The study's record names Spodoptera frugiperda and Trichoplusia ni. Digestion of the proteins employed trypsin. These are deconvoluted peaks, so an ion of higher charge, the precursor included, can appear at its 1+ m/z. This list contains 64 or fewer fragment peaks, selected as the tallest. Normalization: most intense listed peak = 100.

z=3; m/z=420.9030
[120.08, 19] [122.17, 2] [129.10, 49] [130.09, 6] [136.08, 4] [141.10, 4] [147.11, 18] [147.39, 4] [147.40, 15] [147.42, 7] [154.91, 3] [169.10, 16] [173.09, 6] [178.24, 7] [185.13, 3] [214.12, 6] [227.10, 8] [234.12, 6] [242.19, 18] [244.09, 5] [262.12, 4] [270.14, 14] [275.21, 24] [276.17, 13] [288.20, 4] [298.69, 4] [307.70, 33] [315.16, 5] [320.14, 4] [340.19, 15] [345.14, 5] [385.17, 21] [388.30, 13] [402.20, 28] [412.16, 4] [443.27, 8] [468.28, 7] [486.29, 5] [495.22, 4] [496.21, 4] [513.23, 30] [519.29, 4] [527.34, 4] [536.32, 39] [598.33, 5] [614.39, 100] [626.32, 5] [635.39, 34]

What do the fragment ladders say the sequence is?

A precursor at m/z 420.9030 with charge 3+ means a neutral mass of 1259.687 Da.

y ladder from the C-terminus, baseline water + proton = 19.018:
y1 147.11: +128.09 = K
y2 275.21: +128.10 = K
y4 536.32: +261.11 = a gap that fits F + N (order open)
y5 635.39: +99.07 = V
Step from the final y ion to the whole peptide (MH+): 625.30 = residues left unassigned

b ladder, read from the N-terminal end, beginning with a proton (1.007):
b2 169.10: +168.09 = a gap that fits A + P (order open)
b3 270.14: +101.04 = T
b4 385.17: +115.03 = D
b5 513.23: +128.06 = Q
b6 626.32: +113.09 = L/I

Reading, N- to C-terminus: <168.09>TDQLV<261.11>KK (unresolved stretches are given as masses). Any L could be I.

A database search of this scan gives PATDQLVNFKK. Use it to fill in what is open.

168.09 = PA (calculated 168.090)
261.11 = NF (calculated 261.111)
Total: 1259.687 Da calculated, 1259.687 Da from the precursor.

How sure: firm
Ions assigned: 147.11 -> y1; 275.21 -> y2; 536.32 -> y4; 635.39 -> y5; 169.10 -> b2; 270.14 -> b3; 385.17 -> b4; 513.23 -> b5; 626.32 -> b6; 129.10 -> y1-H2O; 130.09 -> y1-NH3; 519.29 -> y4-NH3; 495.22 -> b5-H2O; 496.21 -> b5-NH3; 141.10 -> a2; 345.14 -> internal TDQ; 120.08 -> imm(F)